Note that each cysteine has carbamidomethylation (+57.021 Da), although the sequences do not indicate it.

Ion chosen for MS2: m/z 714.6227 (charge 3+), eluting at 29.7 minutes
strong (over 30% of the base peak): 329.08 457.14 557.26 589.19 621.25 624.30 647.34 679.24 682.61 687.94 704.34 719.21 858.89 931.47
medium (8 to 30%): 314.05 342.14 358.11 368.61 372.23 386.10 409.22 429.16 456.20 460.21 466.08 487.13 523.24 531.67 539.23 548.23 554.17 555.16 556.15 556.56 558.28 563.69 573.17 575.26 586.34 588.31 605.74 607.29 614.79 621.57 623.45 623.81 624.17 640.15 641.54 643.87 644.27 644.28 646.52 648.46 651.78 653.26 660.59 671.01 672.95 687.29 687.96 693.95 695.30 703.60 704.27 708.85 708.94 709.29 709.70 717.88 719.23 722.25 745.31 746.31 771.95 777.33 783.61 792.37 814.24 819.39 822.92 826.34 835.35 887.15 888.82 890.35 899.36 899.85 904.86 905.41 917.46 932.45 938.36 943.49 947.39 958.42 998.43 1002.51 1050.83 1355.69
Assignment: QGCENM[Oxidation]CPSMNLFSHGTR
Est. probability: 0.60
Peak identities: y5 at 557.26; y6 at 704.34; y7^2 at 409.22; y8 at 931.47; y10^2 at 575.26; y11^2 at 623.81; y13^2 at 777.33; b5 at 589.19; y9-NH3^2 at 523.24; y11-H2O^2 at 614.79; y12-NH3^2 at 695.30; y15-NH3^2 at 890.35; b3-NH3 at 329.08; b4-H2O at 457.14; b6-NH3 at 719.21; prec-NH3^3 at 708.94

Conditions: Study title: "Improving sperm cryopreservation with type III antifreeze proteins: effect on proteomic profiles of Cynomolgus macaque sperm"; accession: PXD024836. Experimental condition: organism: Macaca fascicularis; material: sperm. Digest: trypsin. These spectra were measured on timsTOF Pro.